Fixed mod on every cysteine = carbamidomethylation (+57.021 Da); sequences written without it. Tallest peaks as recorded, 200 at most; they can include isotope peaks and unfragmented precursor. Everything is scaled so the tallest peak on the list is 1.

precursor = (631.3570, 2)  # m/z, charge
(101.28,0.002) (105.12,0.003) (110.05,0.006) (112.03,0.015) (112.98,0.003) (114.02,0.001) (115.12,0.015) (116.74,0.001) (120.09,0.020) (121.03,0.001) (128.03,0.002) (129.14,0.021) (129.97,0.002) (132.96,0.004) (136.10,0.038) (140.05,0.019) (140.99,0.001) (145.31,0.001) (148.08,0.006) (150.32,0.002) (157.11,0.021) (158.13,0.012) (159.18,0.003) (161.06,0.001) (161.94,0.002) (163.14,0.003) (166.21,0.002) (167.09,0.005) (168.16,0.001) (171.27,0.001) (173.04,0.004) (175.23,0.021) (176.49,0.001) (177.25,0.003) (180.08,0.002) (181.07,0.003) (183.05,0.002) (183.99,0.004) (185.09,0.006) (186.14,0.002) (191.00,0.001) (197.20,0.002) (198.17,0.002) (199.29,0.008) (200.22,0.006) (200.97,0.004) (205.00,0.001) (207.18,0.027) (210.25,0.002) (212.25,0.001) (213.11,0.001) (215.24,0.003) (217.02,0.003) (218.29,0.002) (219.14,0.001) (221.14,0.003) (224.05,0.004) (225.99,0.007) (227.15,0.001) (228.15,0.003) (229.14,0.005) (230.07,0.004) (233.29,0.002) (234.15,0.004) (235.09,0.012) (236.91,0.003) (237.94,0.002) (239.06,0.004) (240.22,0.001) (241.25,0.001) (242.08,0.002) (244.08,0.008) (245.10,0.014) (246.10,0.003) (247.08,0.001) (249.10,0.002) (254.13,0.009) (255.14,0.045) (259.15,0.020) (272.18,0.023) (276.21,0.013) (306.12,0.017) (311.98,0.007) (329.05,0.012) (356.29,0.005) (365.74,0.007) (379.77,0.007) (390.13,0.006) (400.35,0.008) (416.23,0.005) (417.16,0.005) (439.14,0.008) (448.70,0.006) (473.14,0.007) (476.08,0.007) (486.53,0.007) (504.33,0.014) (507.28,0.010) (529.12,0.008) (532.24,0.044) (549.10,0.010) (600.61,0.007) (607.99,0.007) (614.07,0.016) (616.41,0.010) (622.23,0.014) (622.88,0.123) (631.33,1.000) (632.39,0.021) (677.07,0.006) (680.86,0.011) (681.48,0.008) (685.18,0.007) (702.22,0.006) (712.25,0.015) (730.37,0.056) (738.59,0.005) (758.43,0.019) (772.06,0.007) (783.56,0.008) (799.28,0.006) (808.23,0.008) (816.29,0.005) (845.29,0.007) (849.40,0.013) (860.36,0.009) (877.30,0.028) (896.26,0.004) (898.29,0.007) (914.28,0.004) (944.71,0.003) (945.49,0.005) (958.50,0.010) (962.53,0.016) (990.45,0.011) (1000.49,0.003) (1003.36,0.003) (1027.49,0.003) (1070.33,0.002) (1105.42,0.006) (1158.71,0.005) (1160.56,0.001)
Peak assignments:
mz,ion
175.23,y1 +R
272.18,y2 +P
532.24,y4 +FI
758.43,y6 +PE
958.50,y8 +LS
504.33,b4
730.37,b6 +PE
990.45,b8 +FI
157.11,y1-H2O
254.13,y2-H2O
255.14,y2-NH3
860.36,b7-NH3
129.14,a1
276.21,a2
962.53,a8
622.23,precursor-H2O++
120.09,imm. F
Top hit: RFLSPEFIPR (prob. 99%)
PTMs: none; Elemental formula: C60H92N16O14; Calculated monoisotopic mass: 1260.6979 Da; Bond coverage: 5 of 9; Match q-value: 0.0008; Precursor neutral mass: 1260.699 Da

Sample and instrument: Proteins were digested with trypsin. Spectrometer: Orbitrap Fusion Lumos. Fragments were measured at unit resolution, so match them within 0.5 m/z.